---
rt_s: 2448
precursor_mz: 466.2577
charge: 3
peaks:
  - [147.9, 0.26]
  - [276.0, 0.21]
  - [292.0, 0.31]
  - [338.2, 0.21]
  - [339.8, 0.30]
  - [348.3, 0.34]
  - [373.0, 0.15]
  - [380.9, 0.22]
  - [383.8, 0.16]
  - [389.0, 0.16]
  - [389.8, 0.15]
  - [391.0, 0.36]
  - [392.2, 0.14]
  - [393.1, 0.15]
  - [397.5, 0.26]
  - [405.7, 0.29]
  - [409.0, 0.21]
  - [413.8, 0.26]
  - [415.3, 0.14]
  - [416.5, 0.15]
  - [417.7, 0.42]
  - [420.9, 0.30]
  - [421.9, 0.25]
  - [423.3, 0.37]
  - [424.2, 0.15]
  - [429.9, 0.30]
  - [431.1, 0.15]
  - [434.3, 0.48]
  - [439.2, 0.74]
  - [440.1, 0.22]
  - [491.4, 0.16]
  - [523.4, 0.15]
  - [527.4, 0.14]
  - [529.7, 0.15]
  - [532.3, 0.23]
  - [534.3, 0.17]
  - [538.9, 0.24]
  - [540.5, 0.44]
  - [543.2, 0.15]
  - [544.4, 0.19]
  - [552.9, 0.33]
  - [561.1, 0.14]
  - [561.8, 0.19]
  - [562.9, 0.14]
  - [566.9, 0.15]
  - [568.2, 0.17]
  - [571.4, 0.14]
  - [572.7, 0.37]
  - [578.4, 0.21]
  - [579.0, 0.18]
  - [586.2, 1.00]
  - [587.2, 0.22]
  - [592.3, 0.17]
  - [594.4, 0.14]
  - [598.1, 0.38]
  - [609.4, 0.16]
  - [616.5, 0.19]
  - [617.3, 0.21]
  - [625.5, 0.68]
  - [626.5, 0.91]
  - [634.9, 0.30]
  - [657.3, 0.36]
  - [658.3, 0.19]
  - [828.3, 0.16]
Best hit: KQKAIGNAFYKE
Posterior probability: 99%
Mods: none | Chemical formula: C64H101N17O18 | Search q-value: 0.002 | Protein's organism: Schizosaccharomyces pombe | Observed mass: 1395.751 Da
Peak assignments:
  147.9 y1
  276.0 y2
  439.2 y3
  586.2 y4
  657.3 y5
  828.3 y7
  634.9 y11^2
  626.5 b6
  625.5 b11^2
  568.2 y4-H2O
  440.1 y3 M+1
  587.2 y4 M+1
  658.3 y5 M+1

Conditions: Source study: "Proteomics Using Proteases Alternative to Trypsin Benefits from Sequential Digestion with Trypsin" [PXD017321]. Source organism: Schizosaccharomyces pombe OY26. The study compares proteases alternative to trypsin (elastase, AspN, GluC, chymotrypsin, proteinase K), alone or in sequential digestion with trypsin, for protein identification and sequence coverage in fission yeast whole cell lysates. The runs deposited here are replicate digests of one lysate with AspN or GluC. Sample conditions: strain: oy26; material: whole cell lysate; extract: in-gel digest with GluC. Digested with Glu-C. MS/MS on LTQ Orbitrap Elite, fragmentation by CID. The fragment scans are low resolution (about ±0.5 m/z).